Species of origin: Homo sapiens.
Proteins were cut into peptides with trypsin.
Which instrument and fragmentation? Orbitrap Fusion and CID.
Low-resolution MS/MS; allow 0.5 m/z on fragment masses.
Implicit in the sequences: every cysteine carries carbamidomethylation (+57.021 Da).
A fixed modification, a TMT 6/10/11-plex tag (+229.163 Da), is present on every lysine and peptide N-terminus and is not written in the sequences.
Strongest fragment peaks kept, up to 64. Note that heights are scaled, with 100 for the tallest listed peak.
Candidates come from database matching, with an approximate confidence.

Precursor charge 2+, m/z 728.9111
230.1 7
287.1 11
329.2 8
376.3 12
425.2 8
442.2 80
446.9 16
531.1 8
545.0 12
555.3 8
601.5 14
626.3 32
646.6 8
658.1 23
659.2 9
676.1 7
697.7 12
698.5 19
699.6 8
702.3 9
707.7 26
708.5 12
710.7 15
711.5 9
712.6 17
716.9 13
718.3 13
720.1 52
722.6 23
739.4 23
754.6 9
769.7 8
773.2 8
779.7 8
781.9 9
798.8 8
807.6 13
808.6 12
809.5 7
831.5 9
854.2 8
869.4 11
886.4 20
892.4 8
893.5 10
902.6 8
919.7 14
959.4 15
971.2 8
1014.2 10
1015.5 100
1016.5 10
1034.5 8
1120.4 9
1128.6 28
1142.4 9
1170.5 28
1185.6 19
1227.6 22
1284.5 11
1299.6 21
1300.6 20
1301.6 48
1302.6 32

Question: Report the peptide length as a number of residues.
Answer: 12 residues long.

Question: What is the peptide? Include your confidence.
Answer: GPNGAIFELGPR - 0.99

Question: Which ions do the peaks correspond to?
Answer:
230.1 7 none
287.1 11 b1
329.2 8 y3
376.3 12 none
425.2 8 y4-NH3
442.2 80 y4
446.9 16 none
531.1 8 none
545.0 12 none
555.3 8 b4
601.5 14 none
626.3 32 b5
646.6 8 none
658.1 23 none
659.2 9 none
676.1 7 none
697.7 12 none
698.5 19 none
699.6 8 none
702.3 9 none
707.7 26 none
708.5 12 none
710.7 15 none
711.5 9 none
712.6 17 none
716.9 13 none
718.3 13 y6
720.1 52 p-H2O(2+)
722.6 23 none
739.4 23 b6
754.6 9 none
769.7 8 none
773.2 8 none
779.7 8 none
781.9 9 none
798.8 8 none
807.6 13 none
808.6 12 none
809.5 7 none
831.5 9 y7
854.2 8 none
869.4 11 b7-NH3
886.4 20 b7
892.4 8 none
893.5 10 none
902.6 8 y8
919.7 14 none
959.4 15 y9
971.2 8 none
1014.2 10 none
1015.5 100 b8
1016.5 10 b8 iso1
1034.5 8 none
1120.4 9 none
1128.6 28 b9
1142.4 9 none
1170.5 28 y11
1185.6 19 b10
1227.6 22 none
1284.5 11 none
1299.6 21 none
1300.6 20 none
1301.6 48 none
1302.6 32 none

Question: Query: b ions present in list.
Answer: b1, b4, b5, b6, b7, b8, b9 and b10.

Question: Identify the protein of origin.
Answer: Protoporphyrinogen oxidase (PPOX, P50336), residues 48 to 59.

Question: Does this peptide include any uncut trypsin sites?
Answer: No site was missed.